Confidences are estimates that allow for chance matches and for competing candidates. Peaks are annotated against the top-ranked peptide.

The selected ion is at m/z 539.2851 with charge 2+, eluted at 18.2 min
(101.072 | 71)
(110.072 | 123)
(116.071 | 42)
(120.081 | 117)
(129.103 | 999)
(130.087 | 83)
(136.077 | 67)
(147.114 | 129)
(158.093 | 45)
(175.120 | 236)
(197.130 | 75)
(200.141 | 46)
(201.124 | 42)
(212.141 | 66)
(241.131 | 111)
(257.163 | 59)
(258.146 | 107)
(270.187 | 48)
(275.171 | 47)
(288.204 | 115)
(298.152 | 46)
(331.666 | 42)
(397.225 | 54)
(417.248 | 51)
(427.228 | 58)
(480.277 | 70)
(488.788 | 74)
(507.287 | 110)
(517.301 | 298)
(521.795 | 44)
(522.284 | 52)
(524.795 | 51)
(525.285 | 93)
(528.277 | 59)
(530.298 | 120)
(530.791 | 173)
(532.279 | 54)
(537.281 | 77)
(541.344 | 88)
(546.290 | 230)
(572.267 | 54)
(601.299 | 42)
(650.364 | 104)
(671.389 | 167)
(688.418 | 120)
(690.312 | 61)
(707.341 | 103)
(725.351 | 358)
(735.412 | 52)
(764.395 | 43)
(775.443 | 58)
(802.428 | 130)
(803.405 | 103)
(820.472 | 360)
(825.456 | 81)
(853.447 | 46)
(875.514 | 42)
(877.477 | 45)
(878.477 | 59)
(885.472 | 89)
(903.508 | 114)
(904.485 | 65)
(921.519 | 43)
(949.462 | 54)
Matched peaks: 101.07 immonium Q, 129.10 y1-H2O, 130.09 y1-NH3, 147.11 y1, 212.14 b2-CH4SO, 257.16 y2-H2O, 258.15 y2-NH3, 275.17 y2, 507.29 precursor-CH4SO++, 671.39 y5, 690.31 b5, 802.43 y6, 803.41 b6, 885.47 y7-CH4SO, 949.46 y7
Peptide: KM(+15.99)MPWLQK (prob. 85%); else KMM(+15.99)PWLQK (prob. 5%)
Mods: oxidation on M2
Chemical formula: C49H80N12O11S2
Theoretical neutral mass: 1076.5511 Da
Error: +4.2 ppm
Share of listed intensity explained: 33%
Bond coverage: 6 of 7
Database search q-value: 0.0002
From protein: Ketol-acid reductoisomerase (NADP(+)) (ilvC, A0A1M6E5V0)
Residues: 323-330
Precursor neutral mass: 1076.556 Da
Stretches of unproven order: P4-W5

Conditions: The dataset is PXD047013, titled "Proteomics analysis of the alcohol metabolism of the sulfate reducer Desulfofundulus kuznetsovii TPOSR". Sample origin: Desulfofundulus sp. TPOSR. Conditions of this sample: strain: TPOSR (DSM 110707); genome: GCF_011393055.1; material: cells; treatment: lactate (20 mM) as electron donor; time: mid-exponential phase. Proteolysis was carried out with trypsin. Fragment spectra were generated by HCD and measured on Orbitrap Exploris 480.